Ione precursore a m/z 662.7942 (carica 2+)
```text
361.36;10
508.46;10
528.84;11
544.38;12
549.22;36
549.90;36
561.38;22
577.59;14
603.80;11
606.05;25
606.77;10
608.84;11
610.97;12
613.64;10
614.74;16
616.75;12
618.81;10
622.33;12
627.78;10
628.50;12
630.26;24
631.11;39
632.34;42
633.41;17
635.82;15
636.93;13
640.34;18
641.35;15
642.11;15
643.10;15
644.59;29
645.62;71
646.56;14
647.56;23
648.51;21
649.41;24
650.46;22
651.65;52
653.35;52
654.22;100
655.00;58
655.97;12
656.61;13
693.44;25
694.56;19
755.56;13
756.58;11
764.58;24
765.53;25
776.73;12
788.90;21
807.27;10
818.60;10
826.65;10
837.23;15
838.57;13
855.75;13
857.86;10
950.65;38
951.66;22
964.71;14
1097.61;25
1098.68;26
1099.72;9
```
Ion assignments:
ion	m/z
y2	361.36
y3	508.46
y5	693.44
y6	764.58
y8	950.65
y9	1097.61
y9^2	549.22
y10^2	606.05
b5	561.38
b6	632.34
b5-NH3	544.38
p-H2O^2	654.22
b6 13C	633.41
y8 13C	951.66
Putative peptide: NIM[Oxidation]GEAGQM[Oxidation]WR (firm, 98%)
PTMs: oxidation on M3 and oxidation on M9
Calculated mass: 1323.5700 Da
Backbone bonds with an ion: 7 of 10
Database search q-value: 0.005
Source protein: Glycosyltransferase (SELMODRAFT_186038, D8T737)
Protein positions: 423-433
Organism: Selaginella moellendorffii
Neutral mass: 1323.574 Da
Residues whose order the peaks leave open: G4-E5, G7-Q8, W10-R11

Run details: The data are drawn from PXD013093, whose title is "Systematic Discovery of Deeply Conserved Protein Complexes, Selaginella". The material is from Selaginella moellendorffii. The sample: run type: fraction series; material: green tissue; extract: native protein extract, size exclusion chromatography; fraction: SEC fraction 23. Proteolysis was carried out with trypsin. Acquired on Orbitrap Fusion Lumos. MS2 resolution: low (0.5 m/z tolerance).